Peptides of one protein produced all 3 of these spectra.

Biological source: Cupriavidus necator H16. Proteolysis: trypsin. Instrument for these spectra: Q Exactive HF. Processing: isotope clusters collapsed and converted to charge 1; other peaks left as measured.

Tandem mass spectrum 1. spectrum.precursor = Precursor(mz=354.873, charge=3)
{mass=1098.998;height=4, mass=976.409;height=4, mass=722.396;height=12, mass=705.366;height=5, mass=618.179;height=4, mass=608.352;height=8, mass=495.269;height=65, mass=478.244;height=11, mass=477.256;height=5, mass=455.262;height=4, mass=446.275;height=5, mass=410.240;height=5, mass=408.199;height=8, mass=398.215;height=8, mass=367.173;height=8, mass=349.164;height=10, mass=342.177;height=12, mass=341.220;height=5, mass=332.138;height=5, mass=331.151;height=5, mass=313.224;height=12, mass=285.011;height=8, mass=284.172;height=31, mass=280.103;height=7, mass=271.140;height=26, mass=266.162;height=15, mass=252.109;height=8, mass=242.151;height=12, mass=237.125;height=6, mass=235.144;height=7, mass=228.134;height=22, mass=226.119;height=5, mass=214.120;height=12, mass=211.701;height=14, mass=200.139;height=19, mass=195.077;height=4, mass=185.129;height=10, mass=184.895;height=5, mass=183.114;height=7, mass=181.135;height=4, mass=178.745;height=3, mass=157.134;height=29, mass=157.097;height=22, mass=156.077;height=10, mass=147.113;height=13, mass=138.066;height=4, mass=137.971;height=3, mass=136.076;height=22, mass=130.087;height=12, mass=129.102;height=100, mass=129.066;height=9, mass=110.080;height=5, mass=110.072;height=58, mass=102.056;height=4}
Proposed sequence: IAGVNIPNHK [confident]
Peaks accounted for:
| m/z | ion |
|---|---|
| 110.072 | imm H |
| 129.102 | y1-H2O |
| 130.087 | y1-NH3 |
| 147.113 | y1 |
| 157.134 | a2 |
| 185.129 | b2 |
| 228.134 | internal AGV |
| 242.151 | b3 |
| 266.162 | y2-H2O |
| 271.140 | internal GVN |
| 284.172 | y2 |
| 313.224 | a4 |
| 341.220 | b4 |
| 342.177 | internal AGVN |
| 349.164 | internal PNH |
| 398.215 | y3 |
| 455.262 | b5 |
| 477.256 | y4-H2O |
| 478.244 | y4-NH3 |
| 495.269 | y4 |
| 608.352 | y5 |
| 705.366 | y6-NH3 |
| 722.396 | y6 |

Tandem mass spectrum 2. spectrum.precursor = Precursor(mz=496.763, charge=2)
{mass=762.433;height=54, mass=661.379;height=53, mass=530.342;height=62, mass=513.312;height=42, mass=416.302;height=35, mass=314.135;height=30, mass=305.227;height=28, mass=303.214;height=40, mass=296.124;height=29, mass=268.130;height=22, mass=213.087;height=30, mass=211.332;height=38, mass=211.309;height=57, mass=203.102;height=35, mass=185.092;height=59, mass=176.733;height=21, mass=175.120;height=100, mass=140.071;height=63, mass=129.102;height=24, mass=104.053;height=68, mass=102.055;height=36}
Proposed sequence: ETTMNIKR [confident]
Peaks accounted for:
| m/z | ion |
|---|---|
| 102.055 | a1 |
| 104.053 | imm M |
| 175.120 | y1 |
| 203.102 | a2 |
| 213.087 | b2-H2O |
| 303.214 | y2 |
| 314.135 | b3-H2O |
| 416.302 | y3 |
| 513.312 | y4-NH3 |
| 530.342 | y4 |
| 661.379 | y5 |
| 762.433 | y6 |

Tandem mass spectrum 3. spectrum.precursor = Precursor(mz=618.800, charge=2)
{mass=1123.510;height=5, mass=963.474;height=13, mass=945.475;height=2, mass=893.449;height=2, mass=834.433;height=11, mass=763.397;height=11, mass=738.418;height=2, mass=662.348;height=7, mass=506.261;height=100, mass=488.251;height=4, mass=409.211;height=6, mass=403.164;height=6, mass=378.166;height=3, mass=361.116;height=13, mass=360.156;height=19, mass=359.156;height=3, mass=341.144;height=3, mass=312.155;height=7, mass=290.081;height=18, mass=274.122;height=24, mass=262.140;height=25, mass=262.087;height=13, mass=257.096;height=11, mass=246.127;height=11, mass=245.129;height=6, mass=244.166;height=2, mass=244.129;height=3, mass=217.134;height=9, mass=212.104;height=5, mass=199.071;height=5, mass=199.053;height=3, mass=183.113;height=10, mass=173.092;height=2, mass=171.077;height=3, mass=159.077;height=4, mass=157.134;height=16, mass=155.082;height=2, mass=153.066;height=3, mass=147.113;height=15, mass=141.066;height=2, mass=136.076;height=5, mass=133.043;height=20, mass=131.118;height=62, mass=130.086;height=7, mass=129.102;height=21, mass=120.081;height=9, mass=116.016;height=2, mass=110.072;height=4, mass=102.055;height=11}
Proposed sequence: IC[+57.0215]EATGVPFDK [confident]
Peaks accounted for:
| m/z | ion |
|---|---|
| 102.055 | imm E |
| 120.081 | imm F |
| 129.102 | y1-H2O |
| 130.086 | y1-NH3 |
| 133.043 | imm C(cam) |
| 141.066 | internal TG-H2O |
| 147.113 | y1 |
| 155.082 | internal AT-H2O |
| 159.077 | internal TG |
| 173.092 | internal AT |
| 217.134 | internal PF-CO |
| 244.129 | y2-H2O |
| 245.129 | internal PF |
| 246.127 | a2 |
| 262.087 | internal C[+57.0215]E-CO |
| 262.140 | y2 |
| 274.122 | b2 |
| 290.081 | internal C[+57.0215]E |
| 359.156 | internal EATG |
| 360.156 | internal PFD |
| 361.116 | internal C[+57.0215]EA |
| 403.164 | b3 |
| 409.211 | y3 |
| 488.251 | y4-H2O |
| 506.261 | y4 |
| 662.348 | y6 |
| 763.397 | y7 |
| 834.433 | y8 |
| 945.475 | y9-H2O |
| 963.474 | y9 |
| 1123.510 | y10 |

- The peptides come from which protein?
  Small ribosomal subunit protein uS13 (rpsM, Q0K642).

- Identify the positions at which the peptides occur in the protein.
  IAGVNIPNHK (4-13), ICEATGVPFDK (33-43), ETTMNIKR (72-79).

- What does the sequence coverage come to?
  Out of 121 residues, 29; that is 24%.